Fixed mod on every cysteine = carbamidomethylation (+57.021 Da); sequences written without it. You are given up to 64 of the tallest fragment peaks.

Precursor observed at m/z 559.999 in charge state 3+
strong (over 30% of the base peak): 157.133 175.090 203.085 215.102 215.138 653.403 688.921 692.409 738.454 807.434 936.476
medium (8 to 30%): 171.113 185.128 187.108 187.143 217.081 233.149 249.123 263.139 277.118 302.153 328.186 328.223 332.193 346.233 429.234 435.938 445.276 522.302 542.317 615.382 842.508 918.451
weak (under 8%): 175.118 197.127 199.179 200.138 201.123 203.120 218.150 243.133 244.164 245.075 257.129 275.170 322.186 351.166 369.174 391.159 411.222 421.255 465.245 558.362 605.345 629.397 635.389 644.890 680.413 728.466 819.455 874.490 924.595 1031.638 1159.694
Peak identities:
653.403  y13++
738.454  y15++
688.921  y14++
203.085  b2+
175.090  a2+
302.153  b3+
332.193  y4+
445.276  y5+
728.466  y8+
201.123  y2-NH3+
924.595  y10+
218.150  y2+
275.170  y3+
644.890  y13-NH3++
629.397  y7+
200.138  y2-H2O+
680.413  y14-NH3++
558.362  y6+
Ranked matches: {"AMVAPQRPVVAILGGAK": "99%"}
Bond coverage: 11 of 16
Protein match: Phosphoglycerate kinase (pgk, O66519)
Protein positions: 183-199
Organism: Aquifex aeolicus
Stretches of unproven order: A1-M2, P5-R7, P8-V9, A16-K17

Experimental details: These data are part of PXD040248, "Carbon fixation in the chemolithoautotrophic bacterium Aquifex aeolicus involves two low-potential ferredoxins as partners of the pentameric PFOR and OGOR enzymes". The sample originates from Aquifex aeolicus. Sample conditions: strain: VF5; material: cells; medium: SME mineral medium with thiosulfate under H2/CO2; time: late exponential phase; extract: total protein extract (5% SDS), S-Trap digestion. Protein digestion was performed with trypsin. Data were collected with HCD fragmentation on Q Exactive.